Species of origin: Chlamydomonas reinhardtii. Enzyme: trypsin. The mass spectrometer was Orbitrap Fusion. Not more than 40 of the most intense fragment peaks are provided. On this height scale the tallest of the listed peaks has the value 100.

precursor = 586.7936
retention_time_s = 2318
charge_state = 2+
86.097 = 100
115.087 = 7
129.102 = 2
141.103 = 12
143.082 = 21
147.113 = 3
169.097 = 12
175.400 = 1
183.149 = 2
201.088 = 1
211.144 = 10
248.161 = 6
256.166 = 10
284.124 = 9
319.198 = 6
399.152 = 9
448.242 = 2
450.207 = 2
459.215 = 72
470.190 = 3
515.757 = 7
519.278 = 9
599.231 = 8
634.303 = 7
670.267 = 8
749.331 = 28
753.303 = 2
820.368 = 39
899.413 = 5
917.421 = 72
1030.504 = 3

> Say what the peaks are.
86.097	L/I immonium
115.087	a2
129.102	y1-18
141.103	int(PA-28)
143.082	b2
147.113	y1
169.097	int(PA)
183.149	int(LP-28)
201.088	int(AE)
211.144	int(LP)
248.161	y2
256.166	b3
284.124	int(PAD)
319.198	y3
399.152	int(PADD)
448.242	y4
450.207	y9-18^2+
459.215	y9^2+
470.190	int(PADDA)
515.757	y10^2+
519.278	y5
599.231	int(PADDAE)
634.303	y6
749.331	y7
820.368	y8
899.413	y9-18
917.421	y9
1030.504	y10

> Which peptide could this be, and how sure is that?
AALPADDAEATK (99%)

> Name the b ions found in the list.
b2 and b3.